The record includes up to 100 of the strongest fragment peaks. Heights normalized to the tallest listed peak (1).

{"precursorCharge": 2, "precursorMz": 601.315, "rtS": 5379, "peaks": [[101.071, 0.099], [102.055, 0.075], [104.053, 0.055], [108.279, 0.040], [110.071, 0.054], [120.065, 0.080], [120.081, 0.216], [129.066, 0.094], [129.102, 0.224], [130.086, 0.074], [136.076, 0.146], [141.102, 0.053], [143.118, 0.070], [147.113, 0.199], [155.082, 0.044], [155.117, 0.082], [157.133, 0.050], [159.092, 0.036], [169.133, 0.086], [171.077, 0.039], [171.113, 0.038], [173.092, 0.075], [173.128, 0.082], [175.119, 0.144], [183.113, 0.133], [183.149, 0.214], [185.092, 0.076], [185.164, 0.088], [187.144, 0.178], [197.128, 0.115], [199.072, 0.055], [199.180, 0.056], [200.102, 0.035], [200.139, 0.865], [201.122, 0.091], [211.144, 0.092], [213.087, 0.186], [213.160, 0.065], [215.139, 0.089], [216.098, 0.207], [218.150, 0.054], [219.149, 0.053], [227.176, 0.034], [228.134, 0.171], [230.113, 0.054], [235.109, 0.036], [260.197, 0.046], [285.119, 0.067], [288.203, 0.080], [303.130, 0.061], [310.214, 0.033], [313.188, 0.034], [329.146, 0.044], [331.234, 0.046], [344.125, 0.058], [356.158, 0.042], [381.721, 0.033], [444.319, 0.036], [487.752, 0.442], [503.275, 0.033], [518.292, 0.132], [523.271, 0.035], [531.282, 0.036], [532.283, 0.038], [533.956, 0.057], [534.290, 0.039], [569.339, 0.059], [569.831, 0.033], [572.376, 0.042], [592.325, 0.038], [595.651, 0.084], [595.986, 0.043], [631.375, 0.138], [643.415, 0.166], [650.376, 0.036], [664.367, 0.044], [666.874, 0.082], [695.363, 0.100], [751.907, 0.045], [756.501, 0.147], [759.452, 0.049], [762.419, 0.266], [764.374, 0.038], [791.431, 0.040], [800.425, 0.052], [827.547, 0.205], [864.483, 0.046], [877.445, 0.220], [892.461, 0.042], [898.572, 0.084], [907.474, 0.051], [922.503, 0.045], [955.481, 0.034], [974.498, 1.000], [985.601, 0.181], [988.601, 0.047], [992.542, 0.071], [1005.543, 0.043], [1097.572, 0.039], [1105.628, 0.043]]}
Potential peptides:
1) NLPDMLTELR (high)
Modified residues: none
Chemical formula: C51H88N14O17S
Calculated monoisotopic mass: 1200.6173 Da
Explained intensity: 36%
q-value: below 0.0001
From protein: UDP-3-O-acylglucosamine N-acyltransferase (lpxD, A0A139LFS3)
Position in protein: 322-331
Protein's organism: Bacteroides intestinalis
Observed mass: 1200.615 Da
Order taken from the database: N1-L2, T7-E8
Annotated peaks: imm(E) = 102.055 | imm(M) = 104.053 | y1+ = 175.119 | a2+ = 200.139 | b2+ = 228.134 | y2+ = 288.203 | int. PDM = 344.125 | y8++ = 487.752 | y4+ = 518.292 | y5+ = 631.375 | y6+ = 762.419 | y7+ = 877.445 | y8+ = 974.498
Another precursor seems to contribute: TNSAALAQILAK (2+), giving y1+ = 147.113 | b2+ = 216.098 | y2+ = 218.150 | b3+ = 303.130 | y3+ = 331.234 | y4+ = 444.319 | y5+ = 572.376 | y6+ = 643.415 | y7+ = 756.501 | y9+ = 898.572 | y10+ = 985.601

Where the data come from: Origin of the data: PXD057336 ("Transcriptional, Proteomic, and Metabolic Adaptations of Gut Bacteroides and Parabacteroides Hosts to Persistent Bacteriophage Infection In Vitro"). Digestion enzyme: trypsin. Precursors were fragmented using HCD; instrument: Orbitrap Exploris 480.